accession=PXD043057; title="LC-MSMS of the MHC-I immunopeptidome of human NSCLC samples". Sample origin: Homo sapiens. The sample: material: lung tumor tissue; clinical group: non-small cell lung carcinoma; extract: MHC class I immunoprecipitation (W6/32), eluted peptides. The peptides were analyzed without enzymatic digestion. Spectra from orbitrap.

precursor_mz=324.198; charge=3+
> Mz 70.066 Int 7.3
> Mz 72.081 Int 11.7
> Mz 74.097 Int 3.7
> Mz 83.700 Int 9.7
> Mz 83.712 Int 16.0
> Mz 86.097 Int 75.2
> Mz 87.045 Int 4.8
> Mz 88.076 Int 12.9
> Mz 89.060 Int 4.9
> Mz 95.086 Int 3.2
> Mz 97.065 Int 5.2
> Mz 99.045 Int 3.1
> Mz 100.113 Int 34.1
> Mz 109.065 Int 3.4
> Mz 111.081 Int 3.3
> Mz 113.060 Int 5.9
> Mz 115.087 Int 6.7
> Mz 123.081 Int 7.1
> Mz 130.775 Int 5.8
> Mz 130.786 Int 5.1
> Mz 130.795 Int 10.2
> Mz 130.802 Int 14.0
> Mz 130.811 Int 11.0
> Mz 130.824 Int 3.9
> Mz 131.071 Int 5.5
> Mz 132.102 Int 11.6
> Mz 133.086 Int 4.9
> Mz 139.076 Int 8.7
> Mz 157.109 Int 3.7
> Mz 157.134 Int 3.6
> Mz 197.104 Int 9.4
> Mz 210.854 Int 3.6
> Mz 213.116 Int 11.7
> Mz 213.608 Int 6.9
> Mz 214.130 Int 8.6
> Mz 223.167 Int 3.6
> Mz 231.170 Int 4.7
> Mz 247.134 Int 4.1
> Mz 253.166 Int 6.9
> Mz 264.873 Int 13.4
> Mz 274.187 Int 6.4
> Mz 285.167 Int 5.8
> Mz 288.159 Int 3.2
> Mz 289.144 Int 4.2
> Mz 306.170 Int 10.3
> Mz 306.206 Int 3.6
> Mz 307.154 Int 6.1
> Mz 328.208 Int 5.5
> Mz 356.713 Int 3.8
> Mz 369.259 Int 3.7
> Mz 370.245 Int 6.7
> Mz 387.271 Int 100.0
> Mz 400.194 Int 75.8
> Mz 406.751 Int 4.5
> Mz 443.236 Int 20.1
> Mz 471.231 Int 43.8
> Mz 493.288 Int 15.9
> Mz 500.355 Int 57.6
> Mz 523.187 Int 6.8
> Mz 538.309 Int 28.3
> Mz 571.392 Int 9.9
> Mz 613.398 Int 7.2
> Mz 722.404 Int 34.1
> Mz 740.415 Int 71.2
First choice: GRADALRVL, near certain
Mods: none
Theoretical neutral mass: 969.5720 Da
From protein: IGF-like family receptor 1 (IGFLR1, Q9H665)
Position in protein: 336-344
Measured neutral mass: 969.572 Da
Fragment ions: y1 at 132.102; y2 at 231.170; y3 at 387.271; y4 at 500.355; y5 at 571.392; b2 at 214.130; b3 at 285.167; b4 at 400.194; b5 at 471.231; b7 at 740.415; y3-H2O at 369.259; y3-NH3 at 370.245; b2-NH3 at 197.104; b7-H2O at 722.404; a5 at 443.236; imm. V at 72.081; imm. L/I at 86.097